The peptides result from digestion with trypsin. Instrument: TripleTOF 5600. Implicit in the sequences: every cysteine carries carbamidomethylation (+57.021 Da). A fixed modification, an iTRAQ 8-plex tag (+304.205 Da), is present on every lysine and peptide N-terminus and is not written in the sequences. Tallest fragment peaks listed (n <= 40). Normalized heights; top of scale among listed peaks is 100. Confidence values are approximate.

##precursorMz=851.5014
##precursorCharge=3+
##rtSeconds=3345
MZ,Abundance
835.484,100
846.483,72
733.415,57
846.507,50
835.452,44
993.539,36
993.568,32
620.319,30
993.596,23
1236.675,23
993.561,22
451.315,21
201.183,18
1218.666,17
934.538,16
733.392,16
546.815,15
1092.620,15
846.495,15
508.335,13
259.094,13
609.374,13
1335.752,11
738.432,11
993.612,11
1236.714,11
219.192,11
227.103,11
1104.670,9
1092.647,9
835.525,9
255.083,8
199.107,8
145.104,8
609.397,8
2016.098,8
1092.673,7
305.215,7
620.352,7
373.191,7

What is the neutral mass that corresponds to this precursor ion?
2551.482 Da [(m/z − 1.00728) × 3].

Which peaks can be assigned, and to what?
451.315 (y1), 508.335 (y2), 609.397 (y3), 738.432 (y4), 835.484 (y5), 934.538 (y6), 1104.670 (y8), 609.374 (y9 2+), 620.319 (b3), 733.415 (b4), 846.495 (b5), 993.568 (b6), 1092.647 (b7), 1236.675 (b9), 1335.752 (b10), 1218.666 (b9-H2O), 199.107 (int(PE-CO)), 227.103 (int(PE)), 305.215 (intact tag)

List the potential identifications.
SNNLLFVSGVLGLVPETGK
Certainty: 99%
Alternatives: none found

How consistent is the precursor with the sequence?
Computed m/z 851.5018, giving -0.4 ppm error.

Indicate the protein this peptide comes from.
Perchloric acid soluble translation inhibitor protein (Ahy_A07g031297, B4UWE2), residues 87 to 105; it is shared, with other genes numbering 1.

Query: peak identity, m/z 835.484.
The peak at m/z 835.484 is y5: the last 5 residues (PETGK), charge 1+.

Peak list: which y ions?
y1, y2, y3, y4, y5, y6, y8 and y9.